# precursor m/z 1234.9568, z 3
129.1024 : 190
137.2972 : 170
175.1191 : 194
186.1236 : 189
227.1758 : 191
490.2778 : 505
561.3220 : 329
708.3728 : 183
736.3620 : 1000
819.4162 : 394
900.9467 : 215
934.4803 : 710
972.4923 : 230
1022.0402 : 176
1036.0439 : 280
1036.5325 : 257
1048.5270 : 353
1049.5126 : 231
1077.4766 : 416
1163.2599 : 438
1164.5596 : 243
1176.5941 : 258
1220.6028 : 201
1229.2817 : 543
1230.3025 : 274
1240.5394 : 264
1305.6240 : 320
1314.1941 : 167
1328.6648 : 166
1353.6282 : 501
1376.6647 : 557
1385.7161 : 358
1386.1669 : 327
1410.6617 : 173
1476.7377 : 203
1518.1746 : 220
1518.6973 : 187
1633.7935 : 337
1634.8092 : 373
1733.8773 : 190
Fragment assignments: 736.36 [b6], 934.48 [y8], 1376.66 [y12], 1229.28 [precursor-17(3+)], 490.28 [y4], 1353.63 [b11], 1077.48 [b9], 819.42 [b14(2+)], 1634.81 [y15+i], 1048.53 [y9], 1633.79 [y15], 561.32 [y5], 1305.62 [y11], 1240.54 [b10], 1176.59 [y10], 900.95 [b15(2+)], 175.12 [y1], 186.12 [int. GK], 708.37 [y6], 1410.66 [b12]
Sequences that fit:
* TDSRYLPEDYLGKVYGIVGTVAEQNPEFAPFAR, 99%
Modified residues: none
Protein: DNA topoisomerase (Amuc_0898, B2UQJ6)
Position in protein: 334-366
Order not fixed by the main ion series: T1-L6, P7-D9, K13-V14, G16-V18, G19-V21, P26-E27, P30-A32

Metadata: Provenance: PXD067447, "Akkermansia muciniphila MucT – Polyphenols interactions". Derived from Akkermansia muciniphila ATCC BAA-835. Experimental condition: strain: MucT (ATCC BAA-835); material: cells; medium: basal medium; treatment: vehicle control; time: 12 h. The sample was digested using trypsin. Fragmentation: HCD; instrument: Orbitrap Exploris 480.